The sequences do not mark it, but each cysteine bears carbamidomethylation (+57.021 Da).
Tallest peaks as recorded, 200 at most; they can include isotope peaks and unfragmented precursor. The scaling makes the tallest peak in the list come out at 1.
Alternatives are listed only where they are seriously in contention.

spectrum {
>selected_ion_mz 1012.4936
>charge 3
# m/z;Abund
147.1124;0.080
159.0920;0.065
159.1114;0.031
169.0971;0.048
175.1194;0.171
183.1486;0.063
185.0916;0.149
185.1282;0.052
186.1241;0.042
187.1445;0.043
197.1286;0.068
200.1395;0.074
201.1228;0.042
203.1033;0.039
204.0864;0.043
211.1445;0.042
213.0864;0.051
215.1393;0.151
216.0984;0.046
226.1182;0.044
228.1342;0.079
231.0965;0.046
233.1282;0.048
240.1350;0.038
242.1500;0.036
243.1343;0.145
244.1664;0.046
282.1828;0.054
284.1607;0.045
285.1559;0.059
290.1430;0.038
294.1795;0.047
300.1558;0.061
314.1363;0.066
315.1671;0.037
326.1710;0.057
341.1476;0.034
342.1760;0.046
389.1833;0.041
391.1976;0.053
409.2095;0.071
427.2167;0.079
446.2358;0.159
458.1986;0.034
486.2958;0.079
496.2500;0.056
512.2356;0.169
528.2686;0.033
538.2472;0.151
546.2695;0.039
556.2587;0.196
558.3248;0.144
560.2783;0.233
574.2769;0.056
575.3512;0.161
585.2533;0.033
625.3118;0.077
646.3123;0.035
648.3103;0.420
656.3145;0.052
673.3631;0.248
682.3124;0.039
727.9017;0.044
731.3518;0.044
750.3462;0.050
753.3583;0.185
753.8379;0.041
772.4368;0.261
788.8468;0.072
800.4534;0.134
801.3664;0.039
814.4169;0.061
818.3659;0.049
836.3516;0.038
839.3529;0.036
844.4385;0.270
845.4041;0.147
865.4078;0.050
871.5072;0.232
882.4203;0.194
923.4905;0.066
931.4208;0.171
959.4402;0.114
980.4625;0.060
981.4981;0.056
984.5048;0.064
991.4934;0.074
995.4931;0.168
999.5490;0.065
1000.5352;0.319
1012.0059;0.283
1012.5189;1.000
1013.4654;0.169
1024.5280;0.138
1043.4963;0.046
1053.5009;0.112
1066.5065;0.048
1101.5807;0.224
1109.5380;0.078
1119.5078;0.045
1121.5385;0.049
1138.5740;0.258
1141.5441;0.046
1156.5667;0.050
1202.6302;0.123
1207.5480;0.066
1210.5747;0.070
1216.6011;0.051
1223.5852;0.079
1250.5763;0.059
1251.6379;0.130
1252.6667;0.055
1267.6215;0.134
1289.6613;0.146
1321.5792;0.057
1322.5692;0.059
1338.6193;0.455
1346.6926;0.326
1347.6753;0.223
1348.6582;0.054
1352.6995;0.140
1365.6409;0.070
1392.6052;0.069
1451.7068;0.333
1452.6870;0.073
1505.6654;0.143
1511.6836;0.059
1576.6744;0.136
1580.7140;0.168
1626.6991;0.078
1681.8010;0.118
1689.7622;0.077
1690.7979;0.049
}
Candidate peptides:
1. IADSDWSRPQSFDAIGSTTEVVLNSPSR [99%]
PTMs: none
Error: -1.4 ppm
Intensity explained: 29%
Bond coverage: 17 of 27
From protein: Vacuolar protein sorting-associated protein (SMACR_09548, A0A8S8ZY54)
Location: 2280-2307
Assignments:
  1346.6926 y13
  1000.5352 y9
  772.4368 y7
  673.3631 y6
  560.2783 y5
  871.5072 y8
  1101.5807 y10
  175.1194 y1
  931.4208 b8
  995.4931 y19-H2O^2+
  446.2358 y4
  845.4041 b15^2+
  1289.6613 y12
  1505.6654 b13
  1576.6744 b14
  1267.6215 y23^2+
  1202.6302 y11
  959.4402 b18-NH3^2+
  1689.7622 b15
  1452.6870 y27-H2O^2+
  788.8468 b14^2+
  159.0920 immonium W
  300.1558 b3
  814.4169 y16-H2O^2+
  185.1282 b2
  865.4078 b16-NH3^2+
  342.1760 y3-NH3
  315.1671 internal-LNS
  242.1500 internal-AIG

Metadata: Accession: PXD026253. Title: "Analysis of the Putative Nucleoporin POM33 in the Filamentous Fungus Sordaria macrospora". Sample origin: Sordaria macrospora. Experimental condition: material: mycelium; medium: biomalt maize medium (BMM), liquid; time: 3 days growth; extract: anti-TagRFP-T pulldown, in-gel tryptic digest. The protein sample was treated with trypsin for digestion. The instrument was Q Exactive HF. Fragments with a clear isotope pattern were recalculated as singly charged ions.